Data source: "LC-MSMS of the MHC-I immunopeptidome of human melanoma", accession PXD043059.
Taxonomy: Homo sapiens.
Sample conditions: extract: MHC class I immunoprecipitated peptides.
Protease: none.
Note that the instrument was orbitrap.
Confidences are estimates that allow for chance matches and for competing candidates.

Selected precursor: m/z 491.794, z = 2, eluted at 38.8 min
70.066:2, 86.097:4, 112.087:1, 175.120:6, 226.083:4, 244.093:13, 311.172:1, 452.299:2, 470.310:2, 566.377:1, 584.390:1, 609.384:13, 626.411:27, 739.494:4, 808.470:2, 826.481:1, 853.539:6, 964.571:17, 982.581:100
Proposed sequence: ENIPVVRR [99%]
Elemental formula: C42H75N15O12 | Calculated mass: 981.5720 Da | Intensity explained: 88% | Cleavages seen: 4 of 7 | Taxon: Homo sapiens | Neutral mass: 981.573 Da
Ions assigned:
70.066: immonium P
86.097: immonium L/I
112.087: immonium R-NH3
175.120: y1
226.083: b2-H2O
244.093: b2
452.299: internal PVVR
609.384: y5-NH3
626.411: y5
739.494: y6
808.470: b7
853.539: y7
982.581: prec